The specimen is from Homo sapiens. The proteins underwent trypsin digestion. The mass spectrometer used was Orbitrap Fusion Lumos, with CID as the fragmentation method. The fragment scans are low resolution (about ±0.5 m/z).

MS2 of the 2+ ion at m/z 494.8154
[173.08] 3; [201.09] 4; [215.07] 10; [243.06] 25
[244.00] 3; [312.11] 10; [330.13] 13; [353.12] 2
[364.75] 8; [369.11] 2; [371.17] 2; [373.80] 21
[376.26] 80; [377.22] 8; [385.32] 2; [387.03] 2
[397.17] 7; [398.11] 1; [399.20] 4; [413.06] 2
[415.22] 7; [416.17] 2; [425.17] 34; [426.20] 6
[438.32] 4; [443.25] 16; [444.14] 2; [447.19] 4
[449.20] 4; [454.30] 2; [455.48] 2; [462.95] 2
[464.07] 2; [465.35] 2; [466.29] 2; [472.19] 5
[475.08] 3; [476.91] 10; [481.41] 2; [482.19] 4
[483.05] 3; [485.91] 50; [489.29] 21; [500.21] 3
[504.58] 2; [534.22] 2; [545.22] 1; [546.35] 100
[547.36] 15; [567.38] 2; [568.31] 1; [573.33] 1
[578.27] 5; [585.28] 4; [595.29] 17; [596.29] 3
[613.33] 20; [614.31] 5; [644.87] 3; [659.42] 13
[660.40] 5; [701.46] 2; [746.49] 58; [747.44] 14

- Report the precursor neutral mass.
  That works out to 987.616 Da: (m/z − 1.00728) × 2.

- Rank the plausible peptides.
  #1 IESIGLK[+229.1629] (98%)

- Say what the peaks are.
  376.26 → y(1)
489.29 → y(2)
546.35 → y(3)
659.42 → y(4)
746.49 → y(5)
373.80 → y(5)(2+)
438.32 → y(6)(2+)
243.06 → b(2)
330.13 → b(3)
443.25 → b(4)
500.21 → b(5)
613.33 → b(6)
312.11 → b(3)-H2O
425.17 → b(4)-H2O
482.19 → b(5)-H2O
595.29 → b(6)-H2O
215.07 → a(2)
415.22 → a(4)
485.91 → parent-H2O(2+)
377.22 → y(1) 13C
426.20 → b(4)-H2O 13C
444.14 → b(4) 13C
547.36 → y(3) 13C
596.29 → b(6)-H2O 13C
614.31 → b(6) 13C
660.40 → y(4) 13C
747.44 → y(5) 13C